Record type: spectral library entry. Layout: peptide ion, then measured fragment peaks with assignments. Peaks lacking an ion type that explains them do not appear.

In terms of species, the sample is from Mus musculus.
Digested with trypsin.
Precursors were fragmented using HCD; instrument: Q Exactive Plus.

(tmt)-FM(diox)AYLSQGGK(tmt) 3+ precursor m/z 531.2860
{490.317, 100} = y3
{136.075, 95} = imm(Y)
{611.304, 92} = b3
{230.169, 83} = cleaved tag
{774.366, 81} = b4
{540.267, 42} = b2
{583.309, 38} = a3
{746.371, 33} = a4
{433.296, 33} = y2
{376.274, 32} = y1
{705.406, 22} = y5
{601.349, 19} = y4-NH3
{887.450, 16} = b5
{216.097, 15} = internal-SQ
{618.375, 14} = y4
{377.237, 12} = b1
{101.071, 11} = imm(Q)
{217.152, 9} = y2++
{120.081, 9} = imm(F)
{956.470, 8} = b6-H2O
{859.456, 4} = a5
{198.087, 4} = internal-SQ-H2O
Certainty: good

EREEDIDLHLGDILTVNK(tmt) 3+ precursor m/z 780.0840
{110.071, 100} = imm(H)
{887.371, 46} = b7
{1000.454, 30} = b8
{230.169, 29} = cleaved tag
{690.433, 27} = y4
{490.317, 26} = y2
{712.328, 24} = b12++ isotope
{711.826, 22} = b12++
{569.261, 17} = b9++
{376.275, 16} = y1
{803.516, 15} = y5
{589.385, 15} = y3
{251.149, 14} = internal-LH
{659.261, 14} = b5
{1088.647, 10} = y8
{423.197, 8} = internal-HLGD
{223.155, 7} = internal-LH-CO
{869.360, 6} = b7-H2O
{286.139, 6} = internal-LGD
{703.322, 5} = b12-H2O++ isotope
{702.820, 5} = b12-H2O++
{625.802, 4} = b10++
{916.600, 4} = y6
{269.124, 4} = b2-NH3
{1201.731, 4} = y9
{982.442, 4} = b8-H2O
{768.870, 3} = b13++ isotope
{473.291, 3} = y2-NH3
{560.254, 3} = b9-H2O++
{201.123, 3} = internal-TV
{768.366, 3} = b13++
{654.814, 3} = b11++ isotope
{641.251, 3} = b5-H2O
{654.314, 3} = b11++
{364.233, 3} = internal-LHL
{1137.512, 3} = b9
Certainty: firm

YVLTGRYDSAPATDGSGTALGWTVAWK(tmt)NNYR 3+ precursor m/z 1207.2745
{968.482, 100} = b8
{235.144, 97} = a2
{1126.551, 88} = b10
{1510.717, 80} = b14
{136.076, 78} = imm(Y)
{1055.552, 73} = y17++
{263.139, 65} = b2
{159.092, 58} = imm(W)
{230.170, 56} = cleaved tag
{1623.856, 53} = y11
{1180.642, 47} = y7
{1380.761, 44} = y9
{175.119, 42} = y1
{315.177, 37} = internal-TGR
{812.434, 33} = y11++
{1109.605, 33} = y6
{566.268, 30} = y4
{1098.555, 29} = a10
{1279.714, 27} = y8
{1201.607, 27} = p-NH3+++
{923.526, 26} = y5
{385.171, 25} = internal-PATD
{1294.641, 24} = b12
{1247.636, 22} = y21++
{338.182, 21} = y2
{690.882, 21} = y9++
{169.097, 20} = internal-AP
{784.427, 19} = y10++ isotope
{590.824, 18} = y7++
{1326.669, 18} = y23++
{690.390, 18} = b6
{640.358, 18} = y8++
{555.307, 17} = y6++
{783.919, 17} = y10++
{270.144, 16} = internal-PAT
Certainty: firm

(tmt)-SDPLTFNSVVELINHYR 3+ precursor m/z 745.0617
{120.081, 100} = imm(F)
{432.228, 83} = b2
{642.364, 44} = b4
{725.400, 41} = b5-H2O
{743.411, 39} = b5
{1043.559, 37} = y8
{110.071, 30} = imm(H)
{230.169, 29} = cleaved tag
{944.491, 26} = y7
{175.118, 24} = y1
{529.281, 23} = b3
{213.086, 22} = internal-DP
{815.450, 21} = y6
{589.281, 20} = y4
{183.149, 17} = internal-PL-CO
{702.365, 17} = y5
{1073.542, 15} = b8-H2O
{262.118, 14} = internal-FN
{136.075, 14} = imm(Y)
{229.118, 13} = internal-VE
{614.369, 13} = a4
{890.479, 11} = b6
{202.082, 11} = internal-NS
{475.240, 10} = y3
{338.181, 10} = y2
{211.143, 9} = internal-PL
Certainty: firm